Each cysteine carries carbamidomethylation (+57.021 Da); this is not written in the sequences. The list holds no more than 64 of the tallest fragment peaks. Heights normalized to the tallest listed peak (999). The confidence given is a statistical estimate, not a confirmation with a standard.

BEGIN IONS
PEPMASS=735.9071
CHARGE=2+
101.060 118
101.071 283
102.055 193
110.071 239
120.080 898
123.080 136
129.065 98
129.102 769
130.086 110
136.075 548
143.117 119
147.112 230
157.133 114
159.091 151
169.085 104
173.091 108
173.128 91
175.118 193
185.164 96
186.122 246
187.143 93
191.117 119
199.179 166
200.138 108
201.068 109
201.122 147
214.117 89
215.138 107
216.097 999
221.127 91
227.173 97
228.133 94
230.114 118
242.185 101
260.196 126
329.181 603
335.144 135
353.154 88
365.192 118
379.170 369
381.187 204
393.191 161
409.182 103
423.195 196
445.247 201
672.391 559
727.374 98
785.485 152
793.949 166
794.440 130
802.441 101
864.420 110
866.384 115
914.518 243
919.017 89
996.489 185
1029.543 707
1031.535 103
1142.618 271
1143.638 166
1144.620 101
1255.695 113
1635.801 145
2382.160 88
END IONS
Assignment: TNLLDELPESVLK
Match probability: 0.99
Modified residues: none
Molecular formula: C65H111N15O23
Monoisotopic mass: 1469.7977 Da
Protein's organism: Mus musculus
Order not fixed by the main ion series: T1-N2, E6-L7, P8-V11
Ion assignments:
216.097	b2
129.102	y1-H2O
1029.543	y9
329.181	b3
672.391	y6
1142.618	y10
914.518	y8
147.112	y1
102.055	immonium E
260.196	y2
130.086	y1-NH3
242.185	y2-H2O

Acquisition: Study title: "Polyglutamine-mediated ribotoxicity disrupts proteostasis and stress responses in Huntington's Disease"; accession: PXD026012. The study covers Homo sapiens and Mus musculus. Conditions of this sample: method: HCD, Orbitrap MS/MS peak list (MaxQuant). Protease: trypsin. Charge deconvolution was applied to those fragments whose charge was readable.